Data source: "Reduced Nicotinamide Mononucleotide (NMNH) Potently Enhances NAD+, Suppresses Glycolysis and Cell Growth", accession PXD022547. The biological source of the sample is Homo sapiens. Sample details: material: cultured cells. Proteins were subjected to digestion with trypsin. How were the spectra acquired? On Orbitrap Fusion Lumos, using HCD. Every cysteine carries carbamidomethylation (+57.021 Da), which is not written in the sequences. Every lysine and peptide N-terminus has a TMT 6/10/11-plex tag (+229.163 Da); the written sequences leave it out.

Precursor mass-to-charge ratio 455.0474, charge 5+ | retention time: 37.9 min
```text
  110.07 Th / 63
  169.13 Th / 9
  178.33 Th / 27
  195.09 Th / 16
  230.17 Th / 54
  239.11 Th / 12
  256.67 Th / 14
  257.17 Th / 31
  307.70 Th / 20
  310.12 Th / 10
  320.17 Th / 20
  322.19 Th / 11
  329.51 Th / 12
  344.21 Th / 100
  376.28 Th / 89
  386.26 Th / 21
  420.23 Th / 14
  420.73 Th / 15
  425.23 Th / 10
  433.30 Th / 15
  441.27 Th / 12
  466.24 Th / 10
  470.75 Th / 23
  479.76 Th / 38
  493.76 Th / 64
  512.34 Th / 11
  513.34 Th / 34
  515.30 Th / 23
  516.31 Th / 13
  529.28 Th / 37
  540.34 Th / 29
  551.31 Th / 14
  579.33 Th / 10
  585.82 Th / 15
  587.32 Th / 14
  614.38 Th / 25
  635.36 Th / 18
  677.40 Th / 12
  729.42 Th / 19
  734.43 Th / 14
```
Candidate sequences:
- NPVHN[Deamidated]GHALLMQDTHK 95%
Modifications: deamidation on N5 | Matched intensity: 73% | Source protein: Bifunctional 3'-phosphoadenosine 5'-phosphosulfate synthase 1 (PAPSS1, O43252) | Taxon: Homo sapiens | Order taken from the database: N5-G6, L10-Q12
Peaks accounted for: 110.07 = immonium H; 195.09 = int. GH; 230.17 = tag ion; 239.11 = int. TH; 257.17 = y2++; 307.70 = y3++; 310.12 = int. HN[Deamidated]G; 322.19 = int. HAL; 329.51 = b7+++; 344.21 = b1+; 376.28 = y1+; 420.23 = y5-H2O++; 420.73 = y5-NH3++; 425.23 = b6++; 441.27 = b2+; 493.76 = b7++; 512.34 = a3+; 513.34 = y2+; 529.28 = b8++; 540.34 = b3+; 551.31 = y7++; 585.82 = b9++; 614.38 = y3+; 677.40 = b4+; 729.42 = y4+